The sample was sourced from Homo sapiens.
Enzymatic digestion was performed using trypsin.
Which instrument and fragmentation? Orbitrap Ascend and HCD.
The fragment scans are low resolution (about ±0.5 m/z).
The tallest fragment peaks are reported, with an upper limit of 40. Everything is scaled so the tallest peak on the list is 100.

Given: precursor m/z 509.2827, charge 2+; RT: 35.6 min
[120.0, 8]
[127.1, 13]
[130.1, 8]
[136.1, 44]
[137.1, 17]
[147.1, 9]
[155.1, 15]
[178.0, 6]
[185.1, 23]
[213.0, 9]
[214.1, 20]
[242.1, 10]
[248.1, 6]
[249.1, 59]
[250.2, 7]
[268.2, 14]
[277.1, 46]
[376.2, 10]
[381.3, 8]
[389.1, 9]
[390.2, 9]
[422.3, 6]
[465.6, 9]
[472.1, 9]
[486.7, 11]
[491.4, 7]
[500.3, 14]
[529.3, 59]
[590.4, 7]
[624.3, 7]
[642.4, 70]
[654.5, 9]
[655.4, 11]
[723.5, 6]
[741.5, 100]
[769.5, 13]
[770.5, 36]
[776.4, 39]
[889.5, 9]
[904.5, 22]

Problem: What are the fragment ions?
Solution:
185.1  y1
472.1  y4
529.3  y5
642.4  y6
741.5  y7
904.5  y8
277.1  b2
376.2  b3
624.3  y6-18
723.5  y7-18
249.1  a2
500.3  precursor-18^2
136.1  Y immonium

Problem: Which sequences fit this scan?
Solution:
#1 LYVIGTGER(+10.01), very strong, 99%